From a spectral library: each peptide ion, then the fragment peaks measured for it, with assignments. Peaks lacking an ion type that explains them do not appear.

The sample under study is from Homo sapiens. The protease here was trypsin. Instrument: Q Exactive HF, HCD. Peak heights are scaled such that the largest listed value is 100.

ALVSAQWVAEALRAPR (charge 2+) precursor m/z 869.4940
157.134 72 a2+
175.119 80 y1+
185.129 100 b2+
255.146 17 y2-NH3+
272.172 61 y2+
284.197 38 b3+
343.207 53 y3+
353.219 26 b4-H2O+
371.230 21 b4+
424.256 24 b5-H2O+
442.266 23 b5+
570.330 20 b6+
584.833 20 y10++
648.862 29 y11++
666.407 29 y6-NH3+
683.429 55 y6+
727.895 49 y13++
728.406 34 a7+
756.401 33 b7+
777.432 36 y14++
795.450 34 y7-NH3+
860.492 54 parent-H2O++
860.980 78 parent-NH3++
866.486 98 y8-NH3+
883.513 34 y8+
965.557 69 y9-NH3+
982.589 36 y9+
1151.636 67 y10-NH3+
1168.648 36 y10+
1279.703 40 y11-NH3+
1296.715 23 y11+
1350.728 35 y12-NH3+
1395.799 33 b13+
1437.756 55 y13-NH3+
1454.767 25 y13+
1466.803 26 b14+
1536.817 23 y14-NH3+
P(correct): 0.99